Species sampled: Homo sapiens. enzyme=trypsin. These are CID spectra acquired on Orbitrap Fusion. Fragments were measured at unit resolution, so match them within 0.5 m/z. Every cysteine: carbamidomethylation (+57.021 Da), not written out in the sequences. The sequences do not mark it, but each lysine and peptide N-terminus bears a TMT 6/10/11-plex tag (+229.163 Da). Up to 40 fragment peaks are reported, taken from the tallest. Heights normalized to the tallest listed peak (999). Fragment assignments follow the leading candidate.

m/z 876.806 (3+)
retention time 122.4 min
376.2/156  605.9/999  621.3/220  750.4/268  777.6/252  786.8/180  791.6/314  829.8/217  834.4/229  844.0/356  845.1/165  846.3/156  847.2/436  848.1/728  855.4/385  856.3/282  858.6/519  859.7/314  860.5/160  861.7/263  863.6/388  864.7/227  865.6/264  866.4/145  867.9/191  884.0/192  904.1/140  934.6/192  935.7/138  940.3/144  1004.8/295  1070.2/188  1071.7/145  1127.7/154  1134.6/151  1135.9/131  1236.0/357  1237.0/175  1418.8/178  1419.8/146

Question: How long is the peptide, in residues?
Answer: Residues: 18.

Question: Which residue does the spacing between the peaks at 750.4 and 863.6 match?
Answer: The peaks are 113.2 apart, matching leucine or isoleucine (L/I) with residue mass 113.1.

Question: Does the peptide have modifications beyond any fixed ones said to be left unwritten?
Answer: The answer is no.

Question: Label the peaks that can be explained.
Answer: y1 = 376.2, b8++ = 605.9, y3 = 621.3, y4 = 750.4, b11++ = 791.6, b12++ = 848.1, y5 = 863.6, y5 13C = 864.7, y6 = 934.6, y6 13C = 935.7, b14++ = 940.3, b15++ = 1004.8, b16++ = 1070.2, y16++ = 1071.7, y10 = 1418.8, y10 13C = 1419.8

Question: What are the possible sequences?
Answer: QEERLPIDENQLALEMNK, 99%

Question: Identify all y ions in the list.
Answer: y1, y3, y4, y5, y6, y10 and y16.

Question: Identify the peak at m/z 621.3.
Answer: That peak, m/z 621.3, is y3: the last 3 residues (MNK), charge 1+.